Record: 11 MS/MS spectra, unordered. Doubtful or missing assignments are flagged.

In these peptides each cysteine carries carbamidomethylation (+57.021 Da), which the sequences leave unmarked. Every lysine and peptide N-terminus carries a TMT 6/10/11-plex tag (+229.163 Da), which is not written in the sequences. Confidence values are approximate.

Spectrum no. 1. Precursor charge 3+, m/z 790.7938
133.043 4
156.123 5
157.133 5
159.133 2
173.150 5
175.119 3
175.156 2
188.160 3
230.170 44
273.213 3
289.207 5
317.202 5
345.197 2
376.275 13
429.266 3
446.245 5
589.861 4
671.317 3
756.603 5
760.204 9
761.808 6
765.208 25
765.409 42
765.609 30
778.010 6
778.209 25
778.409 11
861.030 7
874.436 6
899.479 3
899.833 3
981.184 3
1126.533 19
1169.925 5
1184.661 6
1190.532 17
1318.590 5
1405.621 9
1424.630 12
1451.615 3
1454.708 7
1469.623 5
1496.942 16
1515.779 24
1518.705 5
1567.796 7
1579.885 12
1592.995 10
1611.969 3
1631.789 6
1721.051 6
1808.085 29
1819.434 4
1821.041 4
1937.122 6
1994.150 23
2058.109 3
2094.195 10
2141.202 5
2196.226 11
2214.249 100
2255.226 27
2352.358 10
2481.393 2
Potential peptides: no confident match
Measured neutral mass: 2369.360 Da

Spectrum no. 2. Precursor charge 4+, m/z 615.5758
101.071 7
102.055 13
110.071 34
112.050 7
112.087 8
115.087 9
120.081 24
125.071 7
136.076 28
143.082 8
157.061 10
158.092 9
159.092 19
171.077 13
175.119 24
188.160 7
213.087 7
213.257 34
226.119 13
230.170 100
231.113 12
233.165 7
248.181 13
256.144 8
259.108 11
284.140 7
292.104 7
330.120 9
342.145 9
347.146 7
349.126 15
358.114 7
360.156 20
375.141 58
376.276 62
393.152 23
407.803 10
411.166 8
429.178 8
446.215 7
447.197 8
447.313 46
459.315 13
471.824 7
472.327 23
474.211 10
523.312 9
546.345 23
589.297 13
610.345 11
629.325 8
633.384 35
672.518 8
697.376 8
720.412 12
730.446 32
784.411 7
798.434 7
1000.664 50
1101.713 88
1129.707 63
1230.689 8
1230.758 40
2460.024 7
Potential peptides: no confident match
Measured neutral mass: 2458.274 Da

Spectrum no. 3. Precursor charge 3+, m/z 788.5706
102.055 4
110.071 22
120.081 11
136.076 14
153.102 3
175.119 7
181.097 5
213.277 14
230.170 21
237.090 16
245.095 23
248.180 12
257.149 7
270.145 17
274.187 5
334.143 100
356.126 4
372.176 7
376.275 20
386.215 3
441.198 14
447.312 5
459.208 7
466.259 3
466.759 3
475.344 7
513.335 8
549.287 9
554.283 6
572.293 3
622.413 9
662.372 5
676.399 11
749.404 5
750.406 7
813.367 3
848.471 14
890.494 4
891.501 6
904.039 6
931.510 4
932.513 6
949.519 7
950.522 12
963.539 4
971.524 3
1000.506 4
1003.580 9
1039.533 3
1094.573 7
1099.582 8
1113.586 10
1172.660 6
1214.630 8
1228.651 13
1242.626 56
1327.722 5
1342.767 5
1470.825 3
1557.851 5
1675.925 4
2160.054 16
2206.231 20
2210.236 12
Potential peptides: unassigned
Measured neutral mass: 2362.690 Da

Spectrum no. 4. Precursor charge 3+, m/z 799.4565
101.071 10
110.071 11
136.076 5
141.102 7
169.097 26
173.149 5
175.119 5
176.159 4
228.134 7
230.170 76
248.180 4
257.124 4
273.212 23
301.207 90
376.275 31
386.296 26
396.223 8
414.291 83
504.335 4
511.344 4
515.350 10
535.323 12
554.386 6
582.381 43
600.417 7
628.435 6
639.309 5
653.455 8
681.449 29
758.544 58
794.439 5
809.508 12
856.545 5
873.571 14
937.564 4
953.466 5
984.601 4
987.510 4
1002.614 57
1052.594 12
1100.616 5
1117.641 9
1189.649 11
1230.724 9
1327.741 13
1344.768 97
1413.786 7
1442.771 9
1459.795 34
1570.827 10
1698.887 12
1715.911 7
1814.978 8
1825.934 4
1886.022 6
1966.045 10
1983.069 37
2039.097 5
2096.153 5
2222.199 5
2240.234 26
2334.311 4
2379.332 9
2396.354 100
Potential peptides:
1. ALPAVQQNNLDEDLIRK picked at isotope +1 [90%]
Explained intensity: 66%
Measured neutral mass: 2395.348 Da (M+1 peak)
Labelled peaks:
101.071 Imm-Q
141.102 internal PA-CO
169.097 internal PA
228.134 internal VQ
230.170 tag ion
257.124 internal QQ
273.212 a1
301.207 b1
376.275 y1
386.296 a2
396.223 internal PAVQ
414.291 b2
511.344 b3
515.350 y2-NH3
554.386 a4
582.381 b4
628.435 y3-NH3
653.455 a5
681.449 b5
758.544 y4
809.508 b6
856.545 y5-NH3
873.571 y5
937.564 b7
984.601 y6-H2O
1002.614 y6
1100.616 y7-NH3
1117.641 y7
1230.724 y8
1327.741 y9-NH3
1344.768 y9

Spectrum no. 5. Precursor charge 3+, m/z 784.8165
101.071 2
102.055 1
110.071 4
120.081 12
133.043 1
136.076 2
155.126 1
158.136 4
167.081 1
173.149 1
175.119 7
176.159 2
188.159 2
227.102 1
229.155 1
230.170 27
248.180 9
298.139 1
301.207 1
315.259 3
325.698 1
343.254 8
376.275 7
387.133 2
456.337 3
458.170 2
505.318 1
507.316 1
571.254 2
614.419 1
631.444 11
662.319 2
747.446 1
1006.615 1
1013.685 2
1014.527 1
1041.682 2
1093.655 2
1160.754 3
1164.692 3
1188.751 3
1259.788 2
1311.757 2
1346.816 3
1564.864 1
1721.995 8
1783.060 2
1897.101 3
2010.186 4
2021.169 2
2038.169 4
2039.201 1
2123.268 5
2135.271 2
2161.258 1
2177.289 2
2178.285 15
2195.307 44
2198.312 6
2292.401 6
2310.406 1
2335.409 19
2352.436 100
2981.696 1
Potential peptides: no reliable match
Measured neutral mass: 2351.428 Da

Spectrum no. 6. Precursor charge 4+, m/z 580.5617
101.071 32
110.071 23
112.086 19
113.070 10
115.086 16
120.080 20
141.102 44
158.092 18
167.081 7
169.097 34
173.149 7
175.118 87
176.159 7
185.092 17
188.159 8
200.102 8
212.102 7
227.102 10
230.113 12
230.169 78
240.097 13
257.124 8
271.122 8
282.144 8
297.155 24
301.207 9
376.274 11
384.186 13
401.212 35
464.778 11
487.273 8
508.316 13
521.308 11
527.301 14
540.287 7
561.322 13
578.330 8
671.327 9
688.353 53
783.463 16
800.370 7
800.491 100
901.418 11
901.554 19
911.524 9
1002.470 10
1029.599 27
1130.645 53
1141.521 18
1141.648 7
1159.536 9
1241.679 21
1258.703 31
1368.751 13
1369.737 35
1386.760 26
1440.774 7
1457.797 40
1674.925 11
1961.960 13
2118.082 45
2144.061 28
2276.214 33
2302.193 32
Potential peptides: no reliable match
Measured neutral mass: 2318.218 Da

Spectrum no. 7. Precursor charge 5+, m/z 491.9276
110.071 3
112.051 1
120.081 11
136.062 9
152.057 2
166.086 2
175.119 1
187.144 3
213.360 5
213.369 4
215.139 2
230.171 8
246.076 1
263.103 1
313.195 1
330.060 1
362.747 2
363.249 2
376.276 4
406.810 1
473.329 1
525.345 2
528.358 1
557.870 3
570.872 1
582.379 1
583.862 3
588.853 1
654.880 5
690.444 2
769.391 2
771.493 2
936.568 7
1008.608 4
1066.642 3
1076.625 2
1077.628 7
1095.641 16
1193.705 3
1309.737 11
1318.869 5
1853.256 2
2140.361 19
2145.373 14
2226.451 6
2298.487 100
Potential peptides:
1. AGGTKPKKPVGAAK [60%]
Measured neutral mass: 2454.602 Da
Labelled peaks:
230.171 tag ion
376.276 y1
528.358 y9^3
771.493 y6

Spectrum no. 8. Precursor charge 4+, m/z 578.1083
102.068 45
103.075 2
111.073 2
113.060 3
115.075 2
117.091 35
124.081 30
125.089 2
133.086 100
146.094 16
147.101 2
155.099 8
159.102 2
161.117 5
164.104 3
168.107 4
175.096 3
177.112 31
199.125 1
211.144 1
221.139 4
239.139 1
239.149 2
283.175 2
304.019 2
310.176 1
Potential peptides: none found
Measured neutral mass: 2308.404 Da

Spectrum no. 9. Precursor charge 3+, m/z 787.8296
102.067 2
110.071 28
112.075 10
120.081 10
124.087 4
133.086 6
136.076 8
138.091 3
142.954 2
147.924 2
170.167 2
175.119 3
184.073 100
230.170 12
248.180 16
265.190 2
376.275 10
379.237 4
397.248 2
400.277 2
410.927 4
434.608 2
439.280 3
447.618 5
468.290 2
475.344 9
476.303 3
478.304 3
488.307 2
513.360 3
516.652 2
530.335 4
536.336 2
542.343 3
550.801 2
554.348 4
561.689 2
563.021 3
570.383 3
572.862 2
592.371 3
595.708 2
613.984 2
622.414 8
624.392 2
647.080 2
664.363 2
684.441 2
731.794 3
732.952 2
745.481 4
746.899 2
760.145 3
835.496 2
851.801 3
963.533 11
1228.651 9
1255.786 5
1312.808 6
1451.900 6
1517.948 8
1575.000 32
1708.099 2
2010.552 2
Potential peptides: unidentified
Measured neutral mass: 2360.467 Da

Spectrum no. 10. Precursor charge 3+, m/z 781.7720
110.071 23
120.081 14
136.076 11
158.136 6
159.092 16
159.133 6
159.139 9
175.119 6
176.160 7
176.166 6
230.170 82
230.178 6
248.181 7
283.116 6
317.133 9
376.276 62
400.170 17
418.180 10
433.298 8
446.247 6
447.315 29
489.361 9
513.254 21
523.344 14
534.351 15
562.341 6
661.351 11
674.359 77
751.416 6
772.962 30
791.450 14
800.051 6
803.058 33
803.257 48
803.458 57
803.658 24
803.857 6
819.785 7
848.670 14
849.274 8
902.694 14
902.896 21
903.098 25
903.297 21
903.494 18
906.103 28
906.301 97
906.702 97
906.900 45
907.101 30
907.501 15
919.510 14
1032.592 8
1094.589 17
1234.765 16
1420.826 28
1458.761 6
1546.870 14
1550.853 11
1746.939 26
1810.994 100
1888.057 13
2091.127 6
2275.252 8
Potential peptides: not identified
Measured neutral mass: 2342.294 Da

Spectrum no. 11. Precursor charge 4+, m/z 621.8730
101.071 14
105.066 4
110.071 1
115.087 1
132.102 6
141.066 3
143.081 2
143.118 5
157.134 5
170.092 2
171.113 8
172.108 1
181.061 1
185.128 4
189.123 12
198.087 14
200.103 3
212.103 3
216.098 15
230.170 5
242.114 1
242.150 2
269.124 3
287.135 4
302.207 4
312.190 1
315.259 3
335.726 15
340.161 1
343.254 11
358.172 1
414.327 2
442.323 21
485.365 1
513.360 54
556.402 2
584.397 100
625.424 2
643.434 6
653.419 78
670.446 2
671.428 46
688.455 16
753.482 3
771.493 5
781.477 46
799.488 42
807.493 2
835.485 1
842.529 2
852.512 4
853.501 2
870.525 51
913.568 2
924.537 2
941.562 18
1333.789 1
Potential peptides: no peptide assigned
Measured neutral mass: 2483.463 Da

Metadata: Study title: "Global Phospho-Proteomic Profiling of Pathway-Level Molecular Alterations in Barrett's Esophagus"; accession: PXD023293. The biological material was derived from Homo sapiens. Proteins were cut into peptides with trypsin. For these measurements the instrument was Q Exactive HF-X. Note that fragments of known charge are reported as if singly charged.